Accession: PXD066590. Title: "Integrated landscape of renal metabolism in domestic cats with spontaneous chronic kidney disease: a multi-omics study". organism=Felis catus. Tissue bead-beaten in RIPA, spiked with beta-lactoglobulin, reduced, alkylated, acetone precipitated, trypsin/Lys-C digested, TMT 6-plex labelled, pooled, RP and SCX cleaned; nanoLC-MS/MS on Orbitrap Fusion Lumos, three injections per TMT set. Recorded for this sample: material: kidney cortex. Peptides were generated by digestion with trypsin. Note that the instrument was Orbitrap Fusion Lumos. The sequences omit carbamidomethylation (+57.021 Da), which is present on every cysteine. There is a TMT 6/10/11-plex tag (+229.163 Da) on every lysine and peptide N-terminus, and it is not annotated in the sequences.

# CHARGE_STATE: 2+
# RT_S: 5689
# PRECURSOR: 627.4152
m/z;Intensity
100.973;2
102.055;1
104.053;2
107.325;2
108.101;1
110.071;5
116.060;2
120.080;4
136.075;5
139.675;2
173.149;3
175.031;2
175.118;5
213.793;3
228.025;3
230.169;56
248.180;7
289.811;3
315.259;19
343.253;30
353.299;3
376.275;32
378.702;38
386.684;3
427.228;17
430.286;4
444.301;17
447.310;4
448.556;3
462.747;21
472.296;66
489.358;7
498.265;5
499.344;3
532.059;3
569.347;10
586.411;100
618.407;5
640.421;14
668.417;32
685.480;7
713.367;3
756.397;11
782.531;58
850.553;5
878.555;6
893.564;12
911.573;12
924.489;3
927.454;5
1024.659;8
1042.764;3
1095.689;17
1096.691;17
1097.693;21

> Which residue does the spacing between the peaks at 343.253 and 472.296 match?
Gap 129.043: glutamate (E), residue mass 129.043.

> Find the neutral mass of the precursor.
Result 1252.816 Da; calc: (m/z − 1.00728) × 2.

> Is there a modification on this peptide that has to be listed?
None to report.

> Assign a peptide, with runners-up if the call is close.
LEPVPLK, probability 0.99

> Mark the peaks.
mz,ion
376.275,y1
489.358,y2
586.411,y3
685.480,y4
782.531,y5
911.573,y6
343.253,b1
472.296,b2
569.347,b3
668.417,b4
878.555,b6
893.564,y6-18
315.259,a1
444.301,a2
640.421,a4
850.553,a6
618.407,prec-18^2+
102.055,E immonium
230.169,whole tag

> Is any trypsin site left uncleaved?
None present.

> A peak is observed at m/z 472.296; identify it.
The peak at m/z 472.296 is b2: the first 2 residues (LE), charge 1+.